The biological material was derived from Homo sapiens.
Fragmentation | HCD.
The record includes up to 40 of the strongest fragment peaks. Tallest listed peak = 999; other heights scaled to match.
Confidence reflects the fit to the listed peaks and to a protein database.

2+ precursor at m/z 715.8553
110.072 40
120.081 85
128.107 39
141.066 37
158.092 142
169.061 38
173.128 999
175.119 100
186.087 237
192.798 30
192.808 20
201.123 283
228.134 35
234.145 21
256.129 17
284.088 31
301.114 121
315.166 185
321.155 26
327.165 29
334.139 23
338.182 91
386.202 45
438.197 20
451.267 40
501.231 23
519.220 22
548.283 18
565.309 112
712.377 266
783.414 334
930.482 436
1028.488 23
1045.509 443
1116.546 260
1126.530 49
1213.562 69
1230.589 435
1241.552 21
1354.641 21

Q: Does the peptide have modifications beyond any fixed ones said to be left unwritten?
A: Modifications to report: none.

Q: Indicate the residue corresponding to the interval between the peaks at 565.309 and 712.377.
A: A gap of 147.068 fits phenylalanine (F), residue mass 147.068.

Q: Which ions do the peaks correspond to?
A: 175.119 y1; 338.182 y2; 451.267 y3; 565.309 y4; 712.377 y5; 783.414 y6; 930.482 y7; 1045.509 y8; 1116.546 y9; 1230.589 y10; 201.123 b2; 315.166 b3; 386.202 b4; 501.231 b5; 158.092 y1-NH3; 321.155 y2-NH3; 548.283 y4-NH3; 1028.488 y8-NH3; 1213.562 y10-NH3; 173.128 a2; 186.087 int. NA; 228.134 int. IN; 301.114 int. NAD; 334.139 int. ADF; 120.081 immonium F

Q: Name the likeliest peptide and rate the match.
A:
- SINADFAFNLYR (prob. 0.99)